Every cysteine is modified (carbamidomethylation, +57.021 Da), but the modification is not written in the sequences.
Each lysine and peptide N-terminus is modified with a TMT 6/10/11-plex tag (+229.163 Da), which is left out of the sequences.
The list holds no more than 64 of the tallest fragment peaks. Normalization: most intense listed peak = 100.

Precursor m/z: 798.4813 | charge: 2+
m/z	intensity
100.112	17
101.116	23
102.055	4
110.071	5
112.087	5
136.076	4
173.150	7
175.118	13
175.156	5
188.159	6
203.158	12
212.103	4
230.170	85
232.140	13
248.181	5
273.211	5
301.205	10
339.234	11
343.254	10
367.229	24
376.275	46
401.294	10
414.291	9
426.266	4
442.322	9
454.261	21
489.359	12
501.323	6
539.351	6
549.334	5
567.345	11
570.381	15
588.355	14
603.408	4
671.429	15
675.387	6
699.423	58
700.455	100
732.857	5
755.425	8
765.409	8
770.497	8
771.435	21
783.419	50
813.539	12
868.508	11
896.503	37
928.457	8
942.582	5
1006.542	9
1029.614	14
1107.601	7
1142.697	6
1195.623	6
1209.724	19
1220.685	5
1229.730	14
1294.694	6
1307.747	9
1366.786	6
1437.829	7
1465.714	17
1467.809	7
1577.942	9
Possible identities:
1. HSISEIPNIK	0.99
Chemical formula: C66[13C]8H124N16[15N]2O20 | Calculated monoisotopic mass: 1594.9448 Da | Error: +2.0 ppm | Cleavages seen: 9 of 9 | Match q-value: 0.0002
Matched peaks:
100.112	17	none
101.116	23	none
102.055	4	immonium E
110.071	5	immonium H
112.087	5	none
136.076	4	none
173.150	7	none
175.118	13	none
175.156	5	none
188.159	6	none
203.158	12	none
212.103	4	internal PN
230.170	85	cleaved tag
232.140	13	none
248.181	5	none
273.211	5	none
301.205	10	none
339.234	11	a1+
343.254	10	none
367.229	24	b1+
376.275	46	y1+
401.294	10	none
414.291	9	none
426.266	4	a2+
442.322	9	none
454.261	21	b2+
489.359	12	y2+
501.323	6	none
539.351	6	a3+
549.334	5	b3-H2O+
567.345	11	b3+
570.381	15	none
588.355	14	none
603.408	4	y3+
671.429	15	none
675.387	6	none
699.423	58	none
700.455	100	y4+
732.857	5	none
755.425	8	a5+
765.409	8	b5-H2O+
770.497	8	none
771.435	21	none
783.419	50	b5+
813.539	12	y5+
868.508	11	a6+
896.503	37	b6+
928.457	8	none
942.582	5	y6+
1006.542	9	none
1029.614	14	y7+
1107.601	7	b8+
1142.697	6	y8+
1195.623	6	none
1209.724	19	none
1220.685	5	b9+
1229.730	14	y9+
1294.694	6	none
1307.747	9	none
1366.786	6	none
1437.829	7	none
1465.714	17	none
1467.809	7	none
1577.942	9	none

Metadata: Organism of origin: Staphylococcus aureus. Recorded for this sample: tmt mix: ticagrelor doses and temperatures (2D thermal proteome profiling). The protease used was trypsin. Which instrument? Q Exactive.